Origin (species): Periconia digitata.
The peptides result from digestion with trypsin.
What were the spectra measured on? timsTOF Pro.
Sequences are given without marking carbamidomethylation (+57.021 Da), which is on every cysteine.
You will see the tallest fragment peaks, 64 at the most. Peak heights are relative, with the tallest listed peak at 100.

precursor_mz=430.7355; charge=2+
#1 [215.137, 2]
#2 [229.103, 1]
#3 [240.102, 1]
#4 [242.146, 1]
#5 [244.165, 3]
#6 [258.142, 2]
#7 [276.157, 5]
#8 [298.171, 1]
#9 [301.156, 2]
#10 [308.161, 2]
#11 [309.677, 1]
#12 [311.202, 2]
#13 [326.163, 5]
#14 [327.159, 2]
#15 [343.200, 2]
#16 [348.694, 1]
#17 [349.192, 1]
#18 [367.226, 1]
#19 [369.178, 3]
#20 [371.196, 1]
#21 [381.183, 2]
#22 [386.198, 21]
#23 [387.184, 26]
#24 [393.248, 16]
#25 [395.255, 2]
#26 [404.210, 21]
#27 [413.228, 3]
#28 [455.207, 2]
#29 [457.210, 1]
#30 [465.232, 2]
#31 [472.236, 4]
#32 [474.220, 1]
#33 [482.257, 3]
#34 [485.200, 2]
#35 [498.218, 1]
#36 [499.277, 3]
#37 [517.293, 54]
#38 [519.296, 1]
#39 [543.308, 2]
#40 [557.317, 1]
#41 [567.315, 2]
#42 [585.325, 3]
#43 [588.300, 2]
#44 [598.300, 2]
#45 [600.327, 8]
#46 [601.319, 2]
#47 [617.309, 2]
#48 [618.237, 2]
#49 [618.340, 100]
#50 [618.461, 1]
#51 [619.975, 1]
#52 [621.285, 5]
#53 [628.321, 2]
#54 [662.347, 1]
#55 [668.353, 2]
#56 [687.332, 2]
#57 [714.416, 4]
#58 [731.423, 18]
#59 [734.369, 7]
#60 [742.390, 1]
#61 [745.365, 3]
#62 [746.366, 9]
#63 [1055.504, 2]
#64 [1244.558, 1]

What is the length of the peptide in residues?
Number of residues: 7.

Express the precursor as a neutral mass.
859.456 Da, the result of (m/z minus 1.00728) times 2.

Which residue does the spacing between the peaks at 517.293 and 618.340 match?
The spacing of 101.047 matches threonine (T), whose residue mass is 101.048.

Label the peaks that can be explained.
215.137: a2, 242.146: int(LQ), 258.142: y2-H2O, 309.677: y5^2+, 386.198: y3-H2O, 387.184: y3-NH3, 404.210: y3, 472.236: int(TLQE), 517.293: y4, 585.325: b5, 600.327: y5-H2O, 601.319: y5-NH3, 618.340: y5, 731.423: y6

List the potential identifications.
ELTLQEK
Reliability: very high, 99%

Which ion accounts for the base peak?
The ion y5 accounts for m/z 618.340: the last 5 residues (TLQEK), charge 1+.